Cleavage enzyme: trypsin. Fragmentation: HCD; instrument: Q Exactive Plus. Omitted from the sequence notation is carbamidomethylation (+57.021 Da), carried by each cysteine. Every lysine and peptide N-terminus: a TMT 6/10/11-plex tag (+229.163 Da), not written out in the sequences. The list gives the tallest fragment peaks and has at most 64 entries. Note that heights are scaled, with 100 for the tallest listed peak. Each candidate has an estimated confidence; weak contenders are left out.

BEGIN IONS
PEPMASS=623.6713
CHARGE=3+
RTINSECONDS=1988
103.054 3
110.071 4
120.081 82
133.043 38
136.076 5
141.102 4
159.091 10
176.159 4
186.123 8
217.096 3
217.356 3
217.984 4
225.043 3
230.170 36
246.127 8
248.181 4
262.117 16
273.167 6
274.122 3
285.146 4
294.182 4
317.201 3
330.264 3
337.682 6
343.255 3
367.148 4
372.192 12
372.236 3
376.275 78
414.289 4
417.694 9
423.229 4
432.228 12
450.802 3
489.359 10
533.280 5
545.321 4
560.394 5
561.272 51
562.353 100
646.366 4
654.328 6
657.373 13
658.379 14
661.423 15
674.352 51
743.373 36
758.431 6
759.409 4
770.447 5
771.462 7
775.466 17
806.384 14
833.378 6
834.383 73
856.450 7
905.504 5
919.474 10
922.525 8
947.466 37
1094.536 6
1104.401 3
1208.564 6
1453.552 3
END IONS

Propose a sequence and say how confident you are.
SDEICLFNVWK
Reliability: 0.99

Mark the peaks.
y2 (562.353) | Imm-F (120.081) | y1 (376.275) | b5 (834.383) | b3 (561.272) | b4 (674.352) | Imm-C(cam) (133.043) | b6 (947.466) | intact tag (230.170) | y4 (775.466) | FN internal (262.117) | y3 (661.423) | a5 (806.384) | b2 (432.228) | a6 (919.474) | Imm-W (159.091) | y5 (922.525) | IC-CO internal (246.127) | y4-NH3 (758.431) | y2-NH3^2 (273.167) | b7 (1094.536) | y5-NH3 (905.504) | a3 (533.280) | y2-NH3 (545.321) | IC internal (274.122) | b1 (317.201)

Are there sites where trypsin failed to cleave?
Zero.

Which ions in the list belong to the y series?
y1, y2, y3, y4 and y5.